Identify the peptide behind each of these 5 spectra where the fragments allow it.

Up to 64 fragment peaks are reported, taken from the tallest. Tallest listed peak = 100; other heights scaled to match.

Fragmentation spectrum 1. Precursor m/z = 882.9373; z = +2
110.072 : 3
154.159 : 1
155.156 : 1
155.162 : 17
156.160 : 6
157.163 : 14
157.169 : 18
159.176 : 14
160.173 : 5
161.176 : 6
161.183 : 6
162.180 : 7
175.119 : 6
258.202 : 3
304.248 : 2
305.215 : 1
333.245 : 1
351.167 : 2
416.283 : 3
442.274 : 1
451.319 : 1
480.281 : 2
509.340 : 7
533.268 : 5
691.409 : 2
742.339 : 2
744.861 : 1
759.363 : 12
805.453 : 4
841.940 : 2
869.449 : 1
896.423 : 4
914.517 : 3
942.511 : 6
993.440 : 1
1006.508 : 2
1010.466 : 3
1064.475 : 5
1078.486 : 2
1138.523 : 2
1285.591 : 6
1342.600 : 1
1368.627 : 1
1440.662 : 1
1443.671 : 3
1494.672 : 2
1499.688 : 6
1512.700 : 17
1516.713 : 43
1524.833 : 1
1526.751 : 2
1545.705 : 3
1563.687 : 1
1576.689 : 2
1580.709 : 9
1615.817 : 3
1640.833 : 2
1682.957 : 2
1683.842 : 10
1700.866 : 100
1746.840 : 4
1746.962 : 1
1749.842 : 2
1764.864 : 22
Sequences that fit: no confident match

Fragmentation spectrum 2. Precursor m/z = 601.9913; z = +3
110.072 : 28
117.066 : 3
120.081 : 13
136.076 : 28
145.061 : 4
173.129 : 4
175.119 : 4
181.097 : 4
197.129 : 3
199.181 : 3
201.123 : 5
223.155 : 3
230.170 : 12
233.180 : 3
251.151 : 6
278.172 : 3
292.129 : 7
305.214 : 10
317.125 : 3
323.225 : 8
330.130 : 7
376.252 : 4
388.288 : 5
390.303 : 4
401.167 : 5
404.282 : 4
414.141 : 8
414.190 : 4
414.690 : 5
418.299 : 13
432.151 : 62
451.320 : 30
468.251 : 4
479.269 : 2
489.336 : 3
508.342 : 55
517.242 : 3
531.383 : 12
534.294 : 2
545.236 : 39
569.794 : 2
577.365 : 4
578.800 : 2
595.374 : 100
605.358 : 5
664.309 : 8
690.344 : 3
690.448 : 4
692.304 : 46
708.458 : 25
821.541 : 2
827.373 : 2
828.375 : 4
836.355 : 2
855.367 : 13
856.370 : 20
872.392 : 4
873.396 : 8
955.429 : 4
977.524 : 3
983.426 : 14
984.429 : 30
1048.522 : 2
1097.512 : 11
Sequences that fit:
- (tmtpro)-LAC(cam)M(ox)AETAQGK(tmtpro) (45%)
Peak identities: {"y2": 508.342, "y1": 451.320, "b1": 418.299, "cleaved tag": 305.214, "a1": 390.303, "b2": 489.336, "y8-NH3++": 569.794}

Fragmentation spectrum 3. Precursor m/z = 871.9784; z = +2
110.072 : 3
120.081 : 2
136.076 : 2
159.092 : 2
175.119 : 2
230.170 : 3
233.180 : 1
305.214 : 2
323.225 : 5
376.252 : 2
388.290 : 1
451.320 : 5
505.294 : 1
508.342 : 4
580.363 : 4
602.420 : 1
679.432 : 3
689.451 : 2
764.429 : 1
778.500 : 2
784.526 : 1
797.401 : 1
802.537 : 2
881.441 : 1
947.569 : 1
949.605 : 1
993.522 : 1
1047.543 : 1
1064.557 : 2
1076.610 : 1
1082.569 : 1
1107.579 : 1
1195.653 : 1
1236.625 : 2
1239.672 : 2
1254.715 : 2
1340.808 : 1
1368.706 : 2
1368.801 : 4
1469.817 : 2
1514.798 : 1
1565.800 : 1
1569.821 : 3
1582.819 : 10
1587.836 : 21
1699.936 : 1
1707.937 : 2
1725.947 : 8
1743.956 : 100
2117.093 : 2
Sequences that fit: no peptide assigned

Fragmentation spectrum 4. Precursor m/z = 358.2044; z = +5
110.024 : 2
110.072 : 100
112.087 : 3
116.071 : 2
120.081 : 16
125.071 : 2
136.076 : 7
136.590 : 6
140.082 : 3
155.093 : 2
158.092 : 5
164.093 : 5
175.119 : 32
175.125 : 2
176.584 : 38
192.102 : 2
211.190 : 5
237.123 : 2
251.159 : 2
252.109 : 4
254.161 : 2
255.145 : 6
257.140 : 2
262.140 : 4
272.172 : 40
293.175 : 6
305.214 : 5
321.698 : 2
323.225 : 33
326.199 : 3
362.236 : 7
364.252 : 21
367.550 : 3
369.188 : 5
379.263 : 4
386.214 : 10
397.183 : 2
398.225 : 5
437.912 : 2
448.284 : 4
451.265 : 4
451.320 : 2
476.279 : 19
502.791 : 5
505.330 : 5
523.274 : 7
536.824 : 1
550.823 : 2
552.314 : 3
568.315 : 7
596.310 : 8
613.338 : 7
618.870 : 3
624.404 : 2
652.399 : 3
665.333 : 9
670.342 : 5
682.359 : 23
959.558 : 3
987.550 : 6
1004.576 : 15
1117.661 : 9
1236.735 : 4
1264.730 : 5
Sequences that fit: not identified

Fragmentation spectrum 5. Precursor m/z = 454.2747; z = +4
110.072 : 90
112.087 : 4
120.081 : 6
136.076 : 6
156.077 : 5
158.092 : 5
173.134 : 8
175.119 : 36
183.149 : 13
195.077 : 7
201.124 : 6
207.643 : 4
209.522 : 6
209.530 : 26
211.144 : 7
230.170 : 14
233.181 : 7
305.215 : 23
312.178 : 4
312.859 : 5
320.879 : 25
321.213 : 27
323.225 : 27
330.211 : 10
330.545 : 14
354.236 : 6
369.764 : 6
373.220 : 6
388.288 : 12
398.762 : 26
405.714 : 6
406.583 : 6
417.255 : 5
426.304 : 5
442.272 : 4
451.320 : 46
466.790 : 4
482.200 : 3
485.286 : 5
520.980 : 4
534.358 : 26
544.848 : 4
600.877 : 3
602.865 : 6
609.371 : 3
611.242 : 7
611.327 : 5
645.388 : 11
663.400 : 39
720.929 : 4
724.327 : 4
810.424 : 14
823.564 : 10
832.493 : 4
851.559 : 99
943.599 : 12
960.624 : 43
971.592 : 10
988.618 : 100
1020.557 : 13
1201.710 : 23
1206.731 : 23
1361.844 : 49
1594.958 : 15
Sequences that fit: none found

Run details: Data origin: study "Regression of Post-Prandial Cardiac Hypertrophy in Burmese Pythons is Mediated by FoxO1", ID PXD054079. The sample is from Python bivittatus. Protein digestion was performed with trypsin. Acquisition was done on Q Exactive HF-X. Processing: isotope clusters collapsed and converted to charge 1; other peaks left as measured.